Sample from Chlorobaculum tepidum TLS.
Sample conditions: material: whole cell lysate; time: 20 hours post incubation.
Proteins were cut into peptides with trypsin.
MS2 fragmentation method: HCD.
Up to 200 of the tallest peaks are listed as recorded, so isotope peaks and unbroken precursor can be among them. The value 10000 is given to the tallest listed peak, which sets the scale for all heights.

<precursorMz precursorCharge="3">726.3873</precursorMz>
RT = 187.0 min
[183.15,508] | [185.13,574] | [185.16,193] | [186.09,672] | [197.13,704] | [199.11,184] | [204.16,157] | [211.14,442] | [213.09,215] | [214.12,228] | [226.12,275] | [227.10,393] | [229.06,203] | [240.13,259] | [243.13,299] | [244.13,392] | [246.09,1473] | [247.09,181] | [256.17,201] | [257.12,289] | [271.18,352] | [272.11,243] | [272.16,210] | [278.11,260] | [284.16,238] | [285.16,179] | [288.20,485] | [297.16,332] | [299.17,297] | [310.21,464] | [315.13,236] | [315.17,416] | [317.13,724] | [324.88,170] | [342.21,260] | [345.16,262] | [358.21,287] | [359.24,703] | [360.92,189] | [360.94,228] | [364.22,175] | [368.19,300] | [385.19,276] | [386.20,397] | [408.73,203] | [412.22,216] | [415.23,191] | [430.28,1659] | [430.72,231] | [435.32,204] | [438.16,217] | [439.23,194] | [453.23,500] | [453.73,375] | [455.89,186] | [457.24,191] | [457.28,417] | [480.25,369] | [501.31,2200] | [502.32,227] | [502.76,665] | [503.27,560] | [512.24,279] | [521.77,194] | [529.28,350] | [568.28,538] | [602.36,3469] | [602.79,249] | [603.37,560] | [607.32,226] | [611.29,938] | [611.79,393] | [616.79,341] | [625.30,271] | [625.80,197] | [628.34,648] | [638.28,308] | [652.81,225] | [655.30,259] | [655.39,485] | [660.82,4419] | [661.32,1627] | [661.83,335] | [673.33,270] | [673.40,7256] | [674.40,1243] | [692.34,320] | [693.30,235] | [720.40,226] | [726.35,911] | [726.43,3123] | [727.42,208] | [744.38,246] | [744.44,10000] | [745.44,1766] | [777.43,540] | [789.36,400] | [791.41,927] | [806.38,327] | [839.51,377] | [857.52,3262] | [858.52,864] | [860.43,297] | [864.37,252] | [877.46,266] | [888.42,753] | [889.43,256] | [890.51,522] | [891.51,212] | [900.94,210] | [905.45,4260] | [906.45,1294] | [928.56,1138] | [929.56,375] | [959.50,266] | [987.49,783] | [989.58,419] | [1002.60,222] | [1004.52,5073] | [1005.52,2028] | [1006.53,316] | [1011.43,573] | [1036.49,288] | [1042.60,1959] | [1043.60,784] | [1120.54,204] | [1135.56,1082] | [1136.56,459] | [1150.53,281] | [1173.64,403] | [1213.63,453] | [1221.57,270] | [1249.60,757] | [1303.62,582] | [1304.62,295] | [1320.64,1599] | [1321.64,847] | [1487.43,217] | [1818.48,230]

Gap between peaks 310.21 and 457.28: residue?
The gap is 147.07, which matches phenylalanine (F), residue mass 147.07.

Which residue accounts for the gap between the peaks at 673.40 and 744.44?
That is a gap of 71.04, so it matches alanine (A) (residue mass 71.04).

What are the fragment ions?
288.20 [y(2) +IR], 359.24 [y(3) +A], 430.28 [y(4) +A], 501.31 [y(5) +A], 602.36 [y(6) +T], 673.40 [y(7) +A], 744.44 [y(8) +A], 857.52 [y(9) +L], 928.56 [y(10) +A], 1042.60 [y(11) +N], 1173.64 [y(12) +M], 197.13 [b(2) +VP], 310.21 [b(3) +L], 457.28 [b(4) +F], 628.34 [b(6) +GN], 791.41 [b(7) +Y], 905.45 [b(8) +N], 1004.52 [b(9) +V], 1135.56 [b(10) +M], 1249.60 [b(11) +N], 1320.64 [b(12) +A], 271.18 [y(2)-NH3], 342.21 [y(3)-NH3], 655.39 [y(7)-H2O], 839.51 [y(9)-H2O], 888.42 [b(8)-NH3], 987.49 [b(9)-NH3], 1303.62 [b(12)-NH3], 877.46 [a(8)], 183.15 [int PL-CO], 185.13 [int AL], 186.09 [int NA], 211.14 [int PL], 214.12 [int NV], 226.12 [int AAT-H2O], 244.13 [int AAT], 246.09 [int MN], 256.17 [int ALA], 278.11 [int NY], 299.17 [int NAL], 315.17 [int AATA], 317.13 [int MNA], 345.16 [int NVM], 358.21 [int PLF], 415.23 [int PLFG], 529.28 [int PLFGN], 692.34 [int PLFGNY], 247.09 [int MN 13C], 502.32 [y(5) 13C], 603.37 [y(6) 13C], 674.40 [y(7) 13C], 745.44 [y(8) 13C], 858.52 [y(9) 13C], 889.43 [b(8)-NH3 13C], 906.45 [b(8) 13C], 929.56 [y(10) 13C], 1005.52 [b(9) 13C], 1006.53 [b(9) 13C2], 1043.60 [y(11) 13C], 1136.56 [b(10) 13C], 1304.62 [b(12)-NH3 13C], 1321.64 [b(12) 13C]

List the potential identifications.
VPLFGNYNVMNALAATAAAIR
Confidence: 95%
Alternatives: none
Probably co-isolated: AGLLHDIGLVLPETEMPHALAGMEFLK (4+), giving 607.32 [b(6)], 720.40 [b(7)], 777.43 [b(8)], 890.51 [b(9)], 989.58 [b(10)], 1213.63 [y(11)]